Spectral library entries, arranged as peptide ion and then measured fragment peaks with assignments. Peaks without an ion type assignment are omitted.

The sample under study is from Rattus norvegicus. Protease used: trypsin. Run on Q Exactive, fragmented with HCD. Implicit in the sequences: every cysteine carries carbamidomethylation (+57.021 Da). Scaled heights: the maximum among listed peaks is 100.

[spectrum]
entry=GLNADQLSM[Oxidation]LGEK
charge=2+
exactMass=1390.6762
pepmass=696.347
143.1178, 100 "a2+"
147.1128, 42 "y1+"
171.1128, 45 "b2+"
285.1571, 59 "b3+"
301.1164, 15 "int(NAD)"
333.1770, 37 "y3+"
356.1910, 15 "b4+"
429.1709, 12 "int(NADQ)"
446.2595, 16 "y4+"
593.2932, 11 "y5+"
616.3278, 32 "y6-CH4SO+"
680.3297, 69 "y6+"
729.4127, 30 "y7-CH4SO+"
793.4068, 38 "y7+"
904.4577, 16 "y8-NH3+"
921.4747, 28 "y8+"
972.4955, 29 "y9-CH4SO+"
1036.5123, 47 "y9+"
1043.5321, 25 "y10-CH4SO+"
1107.5209, 38 "y10+"
Assignment confidence: confident